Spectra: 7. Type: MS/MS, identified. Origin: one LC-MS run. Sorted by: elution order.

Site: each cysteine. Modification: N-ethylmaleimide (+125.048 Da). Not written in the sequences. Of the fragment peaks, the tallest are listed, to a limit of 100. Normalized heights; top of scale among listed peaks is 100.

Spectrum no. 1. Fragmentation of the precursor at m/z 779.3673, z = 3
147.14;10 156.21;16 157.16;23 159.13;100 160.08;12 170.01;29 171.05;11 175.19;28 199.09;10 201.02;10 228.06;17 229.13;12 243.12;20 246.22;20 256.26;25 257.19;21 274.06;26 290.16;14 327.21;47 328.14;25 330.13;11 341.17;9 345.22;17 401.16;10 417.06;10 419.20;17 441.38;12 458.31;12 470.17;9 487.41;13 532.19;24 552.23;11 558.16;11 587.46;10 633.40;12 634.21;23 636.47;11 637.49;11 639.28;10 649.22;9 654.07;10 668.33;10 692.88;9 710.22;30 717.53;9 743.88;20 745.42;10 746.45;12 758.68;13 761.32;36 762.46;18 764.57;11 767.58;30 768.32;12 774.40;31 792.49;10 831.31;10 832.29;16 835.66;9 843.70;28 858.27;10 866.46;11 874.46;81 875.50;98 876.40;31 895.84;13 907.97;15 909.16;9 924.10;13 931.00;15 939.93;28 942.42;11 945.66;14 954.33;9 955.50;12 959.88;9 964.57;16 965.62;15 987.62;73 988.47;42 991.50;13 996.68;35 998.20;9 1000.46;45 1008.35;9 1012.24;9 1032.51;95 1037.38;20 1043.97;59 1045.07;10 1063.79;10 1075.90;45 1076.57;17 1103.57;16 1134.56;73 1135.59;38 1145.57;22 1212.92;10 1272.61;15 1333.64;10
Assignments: 175.19: y1 +R; 290.16: y2 +D; 419.20: y3 +E; 532.19: y4 +L; 633.40: y5 +T; 761.32: y6 +Q; 874.46: y7 +L; 987.62: y8 +I; 1134.56: y9 +F; 636.47: y10^2 +H; 710.22: y11^2 +M(+15.99); 767.58: y12^2 +D; 875.50: y14^2 +SE; 939.93: y15^2 +E; 996.68: y16^2 +L; 1075.90: y18^2 +SA; 274.06: b2 +WS; 345.22: b3 +A; 458.31: b4 +L; 401.16: y3-H2O; 327.21: b3-H2O; 159.13: W immonium; 762.46: y6 13C; 988.47: y8 13C; 1135.59: y9 13C
Suggested sequence: WSALESEDM(+15.99)HFILQTLEDR, probability 0.99
Order not fixed by the main ion series: S6-E7

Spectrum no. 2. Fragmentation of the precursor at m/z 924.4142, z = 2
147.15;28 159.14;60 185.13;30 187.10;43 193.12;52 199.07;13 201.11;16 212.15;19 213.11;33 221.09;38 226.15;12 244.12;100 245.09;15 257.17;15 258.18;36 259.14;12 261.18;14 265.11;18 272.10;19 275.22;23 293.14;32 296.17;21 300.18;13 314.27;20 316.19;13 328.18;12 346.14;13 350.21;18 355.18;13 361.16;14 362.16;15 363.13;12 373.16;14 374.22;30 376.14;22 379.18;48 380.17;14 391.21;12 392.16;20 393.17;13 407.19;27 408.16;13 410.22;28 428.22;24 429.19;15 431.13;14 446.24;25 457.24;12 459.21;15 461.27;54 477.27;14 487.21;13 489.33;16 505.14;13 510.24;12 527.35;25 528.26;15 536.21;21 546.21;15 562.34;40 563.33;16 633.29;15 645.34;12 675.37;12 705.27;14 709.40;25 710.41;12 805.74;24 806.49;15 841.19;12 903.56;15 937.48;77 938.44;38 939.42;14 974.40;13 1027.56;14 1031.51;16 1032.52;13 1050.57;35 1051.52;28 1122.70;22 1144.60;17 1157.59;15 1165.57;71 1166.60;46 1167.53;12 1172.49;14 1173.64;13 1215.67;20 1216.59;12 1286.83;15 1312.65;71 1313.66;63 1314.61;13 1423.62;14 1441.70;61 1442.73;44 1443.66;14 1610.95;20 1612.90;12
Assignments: 147.15: y1 +K; 275.22: y2 +Q; 374.22: y3 +V; 461.27: y4 +S; 562.34: y5 +T; 709.40: y6 +F; 937.48: y7 +C; 1050.57: y8 +I; 1165.57: y9 +D; 1312.65: y10 +F; 1441.70: y11 +E; 187.10: b2 +DA; 244.12: b3 +G; 407.19: b4 +Y; 536.21: b5 +E; 257.17: y2-H2O; 258.18: y2-NH3; 226.15: b3-H2O; 159.14: a2; 379.18: a4; 563.33: y5 13C; 710.41: y6 13C; 938.44: y7 13C; 1051.52: y8 13C; 1166.60: y9 13C; 1313.66: y10 13C; 1442.73: y11 13C
Suggested sequence: DAGYEFDICFTSVQK, probability 0.99
Order not fixed by the main ion series: D1-A2

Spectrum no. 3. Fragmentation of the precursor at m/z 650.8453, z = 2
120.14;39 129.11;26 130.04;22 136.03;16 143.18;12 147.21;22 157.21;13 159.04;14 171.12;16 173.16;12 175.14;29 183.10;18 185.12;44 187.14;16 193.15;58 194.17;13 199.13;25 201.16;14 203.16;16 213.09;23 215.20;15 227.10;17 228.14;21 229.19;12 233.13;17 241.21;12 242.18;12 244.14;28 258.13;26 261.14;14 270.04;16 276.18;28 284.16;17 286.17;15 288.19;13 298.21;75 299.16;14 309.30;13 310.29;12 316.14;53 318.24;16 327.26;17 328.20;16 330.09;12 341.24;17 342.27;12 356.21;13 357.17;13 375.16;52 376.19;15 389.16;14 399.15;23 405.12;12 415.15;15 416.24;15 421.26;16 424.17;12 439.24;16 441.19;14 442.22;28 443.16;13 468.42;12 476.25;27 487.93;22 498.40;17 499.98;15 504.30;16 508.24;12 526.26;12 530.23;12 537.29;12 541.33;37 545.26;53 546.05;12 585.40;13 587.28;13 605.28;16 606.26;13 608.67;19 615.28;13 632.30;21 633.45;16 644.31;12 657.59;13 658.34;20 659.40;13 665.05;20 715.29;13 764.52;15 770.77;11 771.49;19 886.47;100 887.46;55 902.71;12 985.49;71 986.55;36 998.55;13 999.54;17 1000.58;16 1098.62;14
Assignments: 147.21: y1 +K; 375.16: y2 +C; 545.26: y4 +GI; 658.34: y5 +I; 771.49: y6 +I; 886.47: y7 +D; 985.49: y8 +V; 1098.62: y9 +L; 203.16: b2 +DS; 316.14: b3 +L; 415.15: b4 +V; 530.23: b5 +D; 129.11: y1-H2O; 357.17: y2-H2O; 185.12: b2-H2O; 298.21: b3-H2O; 175.14: a2; 288.19: a3; 376.19: y2 13C; 887.46: y7 13C; 986.55: y8 13C
Suggested sequence: DSLVDIIGICK, probability 0.99
Order not fixed by the main ion series: D1-S2, G8-I9

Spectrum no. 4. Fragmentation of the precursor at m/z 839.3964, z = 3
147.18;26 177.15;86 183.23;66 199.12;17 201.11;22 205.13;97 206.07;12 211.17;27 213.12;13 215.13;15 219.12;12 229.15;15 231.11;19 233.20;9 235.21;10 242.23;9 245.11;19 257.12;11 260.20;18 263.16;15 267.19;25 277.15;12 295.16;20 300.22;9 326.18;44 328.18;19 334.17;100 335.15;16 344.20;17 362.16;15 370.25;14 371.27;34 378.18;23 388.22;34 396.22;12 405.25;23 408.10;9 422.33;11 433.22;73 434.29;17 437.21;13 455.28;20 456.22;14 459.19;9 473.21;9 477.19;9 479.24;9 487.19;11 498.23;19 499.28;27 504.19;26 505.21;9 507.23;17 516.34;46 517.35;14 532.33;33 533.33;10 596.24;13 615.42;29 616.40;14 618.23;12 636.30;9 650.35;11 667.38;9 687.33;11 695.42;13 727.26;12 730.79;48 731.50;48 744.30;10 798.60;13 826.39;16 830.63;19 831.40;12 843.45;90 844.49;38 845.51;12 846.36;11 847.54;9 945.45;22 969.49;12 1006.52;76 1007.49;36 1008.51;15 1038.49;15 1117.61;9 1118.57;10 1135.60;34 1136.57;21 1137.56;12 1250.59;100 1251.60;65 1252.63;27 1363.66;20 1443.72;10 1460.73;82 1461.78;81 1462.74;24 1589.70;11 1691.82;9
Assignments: 147.18: y1 +K; 260.20: y2 +L; 388.22: y3 +Q; 516.34: y4 +Q; 615.42: y5 +V; 843.45: y6 +C; 422.33: y6^2; 1006.52: y7 +Y; 1135.60: y8 +E; 1250.59: y9 +D; 1363.66: y10 +I; 1460.73: y11 +P; 730.79: y11^2; 1589.70: y12 +E; 205.13: b2 +GF; 334.17: b3 +E; 433.22: b4 +V; 532.33: b5 +V; 695.42: b6 +Y; 826.39: b7 +M; 242.23: y2-H2O; 370.25: y3-H2O; 371.27: y3-NH3; 499.28: y4-NH3; 1118.57: y8-NH3; 1443.72: y11-NH3; 1038.49: b9-H2O; 177.15: a2; 405.25: a4; 667.38: a6; 434.29: b4 13C; 517.35: y4 13C; 533.33: b5 13C; 616.40: y5 13C; 844.49: y6 13C; 1007.49: y7 13C; 1136.57: y8 13C; 1251.60: y9 13C; 1461.78: y11 13C
Suggested sequence: GFEVVYMTEPIDEYCVQQLK, probability 0.99
Order not fixed by the main ion series: G1-F2

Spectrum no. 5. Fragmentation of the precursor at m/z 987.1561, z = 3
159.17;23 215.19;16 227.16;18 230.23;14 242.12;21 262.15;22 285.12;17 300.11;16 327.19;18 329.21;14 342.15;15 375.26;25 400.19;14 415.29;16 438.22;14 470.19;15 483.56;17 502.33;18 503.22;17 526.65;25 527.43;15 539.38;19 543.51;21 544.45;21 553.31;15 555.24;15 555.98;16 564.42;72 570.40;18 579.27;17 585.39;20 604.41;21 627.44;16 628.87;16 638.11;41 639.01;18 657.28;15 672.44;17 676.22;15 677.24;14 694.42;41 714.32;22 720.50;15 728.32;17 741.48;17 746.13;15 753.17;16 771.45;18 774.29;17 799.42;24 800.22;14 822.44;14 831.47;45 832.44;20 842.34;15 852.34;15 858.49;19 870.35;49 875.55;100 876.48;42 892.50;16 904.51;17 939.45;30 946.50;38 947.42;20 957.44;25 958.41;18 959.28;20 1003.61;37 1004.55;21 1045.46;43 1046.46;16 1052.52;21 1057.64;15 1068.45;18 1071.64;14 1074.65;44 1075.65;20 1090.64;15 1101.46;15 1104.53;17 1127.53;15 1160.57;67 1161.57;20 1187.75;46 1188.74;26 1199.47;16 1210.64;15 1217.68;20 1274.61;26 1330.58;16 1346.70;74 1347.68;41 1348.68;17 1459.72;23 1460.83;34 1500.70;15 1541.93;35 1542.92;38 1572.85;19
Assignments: 262.15: y2 +DK; 375.26: y3 +I; 604.41: y5 +TQ; 831.47: y8 +GGL; 946.50: y9 +D; 1160.57: y11 +DV; 1346.70: y12 +W; 1459.72: y13 +L; 1572.85: y14 +L; 570.40: b5; 657.28: b6 +S; 329.21: b6^2; 728.32: b7 +A; 799.42: b8 +A; 400.19: b8^2; 870.35: b9 +A; 957.44: b10 +S; 1127.53: b12 +LG; 564.42: b12^2; 1274.61: b13 +M(+15.99); 638.11: b13^2; 694.42: b14^2 +I; 1500.70: b15 +L; 852.34: b9-H2O; 939.45: b10-H2O; 1052.52: b11-H2O; 1045.46: y10 or y19^2; 159.17: W immonium; 800.22: b8 13C; 832.44: y8 13C; 947.42: y9 13C; 958.41: b10 13C; 1161.57: y11 13C; 1347.68: y12 13C
Suggested sequence: DHGM(+15.99)LSAAASLGM(+15.99)ILLWDVDGGLTQIDK, probability 0.99
Order not fixed by the main ion series: D1-L5, L11-G12, D18-V19, G21-L23, T24-Q25, D27-K28

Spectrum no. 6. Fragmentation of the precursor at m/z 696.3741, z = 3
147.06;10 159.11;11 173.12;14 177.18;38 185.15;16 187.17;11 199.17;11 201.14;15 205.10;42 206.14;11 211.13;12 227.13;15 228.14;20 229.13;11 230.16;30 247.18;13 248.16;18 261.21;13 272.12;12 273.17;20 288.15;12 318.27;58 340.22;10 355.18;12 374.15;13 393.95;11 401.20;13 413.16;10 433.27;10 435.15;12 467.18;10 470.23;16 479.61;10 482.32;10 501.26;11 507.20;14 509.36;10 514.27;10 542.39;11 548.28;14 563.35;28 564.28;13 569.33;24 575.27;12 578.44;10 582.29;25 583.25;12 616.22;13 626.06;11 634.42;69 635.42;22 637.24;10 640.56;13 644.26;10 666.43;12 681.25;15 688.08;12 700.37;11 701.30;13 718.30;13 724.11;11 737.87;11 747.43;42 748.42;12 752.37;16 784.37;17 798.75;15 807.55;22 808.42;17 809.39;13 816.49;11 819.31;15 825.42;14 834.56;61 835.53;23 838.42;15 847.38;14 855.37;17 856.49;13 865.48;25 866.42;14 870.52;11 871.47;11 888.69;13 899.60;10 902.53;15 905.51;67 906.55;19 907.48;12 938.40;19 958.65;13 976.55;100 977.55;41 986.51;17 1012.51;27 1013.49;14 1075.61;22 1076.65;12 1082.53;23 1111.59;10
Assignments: 147.06: y1 +K; 248.16: y2 +T; 563.35: y5 +TTL; 634.42: y6 +A; 747.43: y7 +L; 834.56: y8 +S; 905.51: y9 +A; 976.55: y10 +A; 1075.61: y11 +V; 205.10: b2 +GF; 318.27: b3 +L; 718.30: b7; 865.48: b8 +F; 1012.51: b9 +F; 1111.59: b10 +V; 230.16: y2-H2O; 816.49: y8-H2O; 700.37: b7-H2O; 847.38: b8-H2O; 177.18: a2; 564.28: y5 13C; 635.42: y6 13C; 748.42: y7 13C; 835.53: y8 13C; 866.42: b8 13C; 906.55: y9 13C; 977.55: y10 13C; 1013.49: b9 13C; 1076.65: y11 13C
Suggested sequence: GFLLDGDFFVAASLATTLTK, probability 0.99
Order not fixed by the main ion series: G1-F2, L4-D7, T16-L18

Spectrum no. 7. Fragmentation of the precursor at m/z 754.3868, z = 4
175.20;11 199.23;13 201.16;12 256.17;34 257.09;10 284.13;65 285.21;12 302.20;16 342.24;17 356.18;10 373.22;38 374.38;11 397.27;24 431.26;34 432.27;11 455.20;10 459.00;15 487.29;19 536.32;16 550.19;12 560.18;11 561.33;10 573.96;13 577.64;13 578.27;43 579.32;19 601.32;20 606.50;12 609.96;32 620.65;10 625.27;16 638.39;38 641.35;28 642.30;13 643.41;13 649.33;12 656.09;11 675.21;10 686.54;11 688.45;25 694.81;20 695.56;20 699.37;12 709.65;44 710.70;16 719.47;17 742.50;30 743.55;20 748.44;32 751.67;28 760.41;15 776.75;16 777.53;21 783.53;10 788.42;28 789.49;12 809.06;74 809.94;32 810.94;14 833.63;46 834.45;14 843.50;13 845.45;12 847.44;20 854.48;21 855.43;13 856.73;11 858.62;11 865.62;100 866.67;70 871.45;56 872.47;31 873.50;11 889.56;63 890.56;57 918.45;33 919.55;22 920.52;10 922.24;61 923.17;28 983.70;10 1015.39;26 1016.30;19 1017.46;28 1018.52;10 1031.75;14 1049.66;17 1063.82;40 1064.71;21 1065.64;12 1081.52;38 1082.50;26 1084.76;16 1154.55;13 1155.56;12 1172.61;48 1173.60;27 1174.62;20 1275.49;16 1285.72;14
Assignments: 175.20: y1 +R; 373.22: y3 +PT; 487.29: y4 +N; 601.32: y5 +N; 748.44: y6 +M(+15.99); 847.44: y7 +V; 918.45: y8 +A; 1081.52: y9 +Y; 609.96: y10^2 +H; 638.39: y11^2 +G; 694.81: y12^2 +L; 751.67: y13^2 +L; 809.06: y14^2 +D; 865.62: y15^2 +L; 922.24: y16^2 +I; 1063.82: y18^2 +PW; 709.65: y18^3; 302.20: b3 +FPG; 578.27: b5 +FE; 788.42: b7 +PL; 889.56: b8 +T; 1172.61: b10 +PW; 1285.72: b11 +I; 1084.76: b19^2; 356.18: y3-NH3; 284.13: b3-H2O; 431.26: b4-H2O; 871.45: b8-H2O; 1154.55: b10-H2O; 760.41: a7; 374.38: y3 13C; 432.27: b4-H2O 13C; 579.32: b5 13C; 789.49: b7 13C; 872.47: b8-H2O 13C; 919.55: y8 13C; 1082.50: y9 13C; 1173.60: b10 13C
Suggested sequence: FPGFEPLTPWILDLLGHYAVM(+15.99)NNPTR, probability 0.99
Order not fixed by the main ion series: F1-G3, F4-E5, P6-L7, P9-W10, P24-T25

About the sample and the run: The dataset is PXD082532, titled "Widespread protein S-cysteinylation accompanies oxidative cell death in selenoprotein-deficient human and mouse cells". The study's record names Homo sapiens and Mus musculus. Conditions of this sample: extract: in-gel tryptic digest. Enzyme: trypsin. MS/MS on Orbitrap Fusion Lumos, fragmentation by HCD. MS2 resolution: low (0.5 m/z tolerance).